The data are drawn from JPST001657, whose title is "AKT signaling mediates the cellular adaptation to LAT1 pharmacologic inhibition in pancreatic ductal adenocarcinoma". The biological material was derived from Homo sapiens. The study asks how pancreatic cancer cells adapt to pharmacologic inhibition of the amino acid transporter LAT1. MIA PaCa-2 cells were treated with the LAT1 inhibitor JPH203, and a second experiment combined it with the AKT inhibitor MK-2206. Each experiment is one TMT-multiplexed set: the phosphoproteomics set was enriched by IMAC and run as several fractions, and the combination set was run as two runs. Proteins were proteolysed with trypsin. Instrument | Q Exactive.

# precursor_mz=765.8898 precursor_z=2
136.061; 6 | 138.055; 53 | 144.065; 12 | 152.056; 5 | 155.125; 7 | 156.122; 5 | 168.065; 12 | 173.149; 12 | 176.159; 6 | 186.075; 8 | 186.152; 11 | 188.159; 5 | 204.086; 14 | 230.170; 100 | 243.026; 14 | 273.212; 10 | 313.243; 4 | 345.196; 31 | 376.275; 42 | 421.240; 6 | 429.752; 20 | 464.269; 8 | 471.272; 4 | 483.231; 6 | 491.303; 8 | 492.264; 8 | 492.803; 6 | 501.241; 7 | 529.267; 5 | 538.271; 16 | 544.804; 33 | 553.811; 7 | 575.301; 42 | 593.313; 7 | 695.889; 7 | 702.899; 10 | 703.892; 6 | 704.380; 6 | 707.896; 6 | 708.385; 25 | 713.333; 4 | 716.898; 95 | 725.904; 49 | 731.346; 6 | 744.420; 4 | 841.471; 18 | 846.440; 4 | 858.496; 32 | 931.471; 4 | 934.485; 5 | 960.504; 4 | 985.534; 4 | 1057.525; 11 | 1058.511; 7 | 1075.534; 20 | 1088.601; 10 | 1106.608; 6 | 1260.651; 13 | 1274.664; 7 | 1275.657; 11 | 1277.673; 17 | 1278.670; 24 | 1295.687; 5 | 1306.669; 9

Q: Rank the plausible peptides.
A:
#1 [TMT6plex]-DFT[Phospho]PNRDK[TMT6plex] 99%

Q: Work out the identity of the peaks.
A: 230.17 [whole tag]; 345.20 [b1]; 376.28 [y1]; 421.24 [y5-NH3++]; 429.75 [y5++]; 464.27 [a2]; 471.27 [y6-H3PO4++]; 483.23 [internal-PNRD]; 491.30 [y2]; 492.26 [b2]; 529.27 [b7-H3PO4++]; 544.80 [y7-H3PO4++]; 575.30 [b3-H3PO4]; 716.90 [precursor-H3PO4++]; 744.42 [y4-NH3]; 841.47 [y5-NH3]; 858.50 [y5]; 1057.53 [b7-H3PO4]; 1088.60 [y7-H3PO4]

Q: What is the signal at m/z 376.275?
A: At m/z 376.275 the ion is y1, which denotes the last residue (K), charge 1+.

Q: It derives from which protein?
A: E3 ubiquitin-protein ligase RBBP6 (RBBP6, Q7Z6E9), residues 1466 to 1473.

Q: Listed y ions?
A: y1, y2 and y5.

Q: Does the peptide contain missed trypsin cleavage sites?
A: 1, namely after R6.